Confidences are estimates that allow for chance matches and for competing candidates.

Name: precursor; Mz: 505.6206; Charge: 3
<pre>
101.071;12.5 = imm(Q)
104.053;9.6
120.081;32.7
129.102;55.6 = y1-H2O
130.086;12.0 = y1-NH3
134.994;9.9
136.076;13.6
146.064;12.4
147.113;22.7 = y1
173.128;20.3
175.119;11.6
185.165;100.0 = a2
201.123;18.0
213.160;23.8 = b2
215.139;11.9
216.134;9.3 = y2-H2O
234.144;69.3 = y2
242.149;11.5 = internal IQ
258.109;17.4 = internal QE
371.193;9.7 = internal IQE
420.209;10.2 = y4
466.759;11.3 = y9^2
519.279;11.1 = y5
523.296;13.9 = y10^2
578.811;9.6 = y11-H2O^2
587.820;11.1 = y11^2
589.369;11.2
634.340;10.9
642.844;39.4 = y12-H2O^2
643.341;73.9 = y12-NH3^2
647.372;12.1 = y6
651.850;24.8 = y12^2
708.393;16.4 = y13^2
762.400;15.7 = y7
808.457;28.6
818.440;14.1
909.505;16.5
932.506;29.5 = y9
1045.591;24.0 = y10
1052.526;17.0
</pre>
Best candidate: VIQELGLDKVADSK (0.99)
PTMs: none | Chemical formula: C66H115N17O23 | Precursor mass error: +3.2 ppm | Bonds covered: 11 of 13 | Protein match: Broad substrate specificity ATP-binding cassette transporter ABCG2 (ABCG2, Q9UNQ0) | Position in protein: 164-177 | Protein's organism: Homo sapiens | Measured neutral mass: 1513.840 Da

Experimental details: The material is from Homo sapiens. The sample: strain: HCC1937; material: cells; extract: HLA class I bound peptides (immunoprecipitation); method: Q Exactive. Precursor fragmentation: HCD.